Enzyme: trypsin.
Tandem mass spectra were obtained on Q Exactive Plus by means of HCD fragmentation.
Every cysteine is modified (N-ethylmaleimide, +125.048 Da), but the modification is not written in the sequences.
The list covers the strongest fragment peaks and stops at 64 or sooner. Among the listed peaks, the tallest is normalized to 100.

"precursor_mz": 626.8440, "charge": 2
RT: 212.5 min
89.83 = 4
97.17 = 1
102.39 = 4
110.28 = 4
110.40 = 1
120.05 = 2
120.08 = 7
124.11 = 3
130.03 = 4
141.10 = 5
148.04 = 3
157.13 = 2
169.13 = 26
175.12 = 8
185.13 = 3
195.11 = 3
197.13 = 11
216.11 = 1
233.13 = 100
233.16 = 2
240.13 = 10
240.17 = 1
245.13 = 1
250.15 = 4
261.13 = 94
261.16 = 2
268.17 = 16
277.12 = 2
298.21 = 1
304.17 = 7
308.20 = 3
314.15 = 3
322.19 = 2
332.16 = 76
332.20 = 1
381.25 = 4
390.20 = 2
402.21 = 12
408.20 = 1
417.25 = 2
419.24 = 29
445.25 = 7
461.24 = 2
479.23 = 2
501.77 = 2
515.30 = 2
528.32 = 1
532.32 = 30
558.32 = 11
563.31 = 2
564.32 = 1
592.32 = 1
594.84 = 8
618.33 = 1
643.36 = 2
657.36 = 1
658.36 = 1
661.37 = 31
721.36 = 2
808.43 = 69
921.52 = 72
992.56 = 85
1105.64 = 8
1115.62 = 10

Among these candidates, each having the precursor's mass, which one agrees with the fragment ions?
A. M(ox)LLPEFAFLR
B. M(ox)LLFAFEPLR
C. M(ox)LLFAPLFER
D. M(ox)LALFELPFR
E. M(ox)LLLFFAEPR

Best fit: D

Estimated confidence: 0.99
Identified fragments: a1 (120.05), imm. F (120.08), internal LA-CO (157.13), y1 (175.12), internal LA (185.13), b2-CH4SO (197.13), a2 (233.13), internal LF-CO (233.16), internal PF (245.13), b2 (261.13), internal LF (261.16), b3-CH4SO (268.17), internal FE (277.12), internal LAL (298.21), a3 (304.17), b3-H2O (314.15), y2 (322.19), b3 (332.16), internal ALF (332.20), b4-CH4SO (381.25), internal LFE (390.20), y3-NH3 (402.21), a4 (417.25), y3 (419.24), b4 (445.25), internal ALFE (461.24), y4-NH3 (515.30), b5-CH4SO (528.32), y4 (532.32), a5 (564.32), b5 (592.32), parent-CH4SO(2+) (594.84), parent-NH3(2+) (618.33), y5-H2O (643.36), b6-CH4SO (657.36), y5 (661.37), b6 (721.36), y6 (808.43), y7 (921.52), y8 (992.56), y9 (1105.64)